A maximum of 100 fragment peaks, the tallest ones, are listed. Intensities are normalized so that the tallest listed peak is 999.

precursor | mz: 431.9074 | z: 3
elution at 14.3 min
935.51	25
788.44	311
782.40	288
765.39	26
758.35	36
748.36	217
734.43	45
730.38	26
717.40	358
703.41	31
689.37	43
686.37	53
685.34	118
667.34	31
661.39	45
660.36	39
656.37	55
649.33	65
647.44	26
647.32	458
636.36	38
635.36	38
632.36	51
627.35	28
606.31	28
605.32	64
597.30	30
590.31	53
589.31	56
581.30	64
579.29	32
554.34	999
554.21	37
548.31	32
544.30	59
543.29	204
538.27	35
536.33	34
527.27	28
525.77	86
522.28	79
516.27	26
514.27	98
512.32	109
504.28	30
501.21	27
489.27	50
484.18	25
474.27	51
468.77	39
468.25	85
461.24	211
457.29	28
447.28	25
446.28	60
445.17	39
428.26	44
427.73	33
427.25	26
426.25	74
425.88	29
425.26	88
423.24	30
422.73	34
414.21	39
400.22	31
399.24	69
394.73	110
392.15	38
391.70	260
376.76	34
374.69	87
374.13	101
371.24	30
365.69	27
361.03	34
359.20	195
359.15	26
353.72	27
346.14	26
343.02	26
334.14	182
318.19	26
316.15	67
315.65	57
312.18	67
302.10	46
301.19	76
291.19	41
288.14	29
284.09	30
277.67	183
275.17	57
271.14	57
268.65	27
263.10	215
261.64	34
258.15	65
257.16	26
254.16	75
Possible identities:
* LKGGGVPMEIHR (85%)
PTMs: none; Elemental formula: C56H96N18O15S; Precursor error: -1.5 ppm; Matched intensity: 15%; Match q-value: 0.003; Species: Myxococcus xanthus
Peaks accounted for:
- y4-H2O^2, 268.65
- y2, 312.18
- y6^2, 391.70
- y3, 425.26
- y8-NH3^2, 461.24
- b6, 512.32
- y5-H2O, 667.34
- y5, 685.34
- y6, 782.40
Further peaks fit a co-eluting peptide: GGEDFAYPRPGK (3+, m/z 431.88): y3 301.19, y4 457.29, y5 554.34, y6 717.40, y7 788.44, y8 935.51

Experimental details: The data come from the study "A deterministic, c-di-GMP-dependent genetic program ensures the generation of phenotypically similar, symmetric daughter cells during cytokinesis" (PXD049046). Sample: Myxococcus xanthus. Sample details: material: cells; treatment: biotin 100 µM and cephalexin 35 µg/ml; time: 4 h; medium: 1% CTT liquid medium; extract: streptavidin enrichment of biotinylated proteins, on-bead tryptic digest. The digesting enzyme was trypsin. Run on Orbitrap Exploris 480, fragmented with HCD.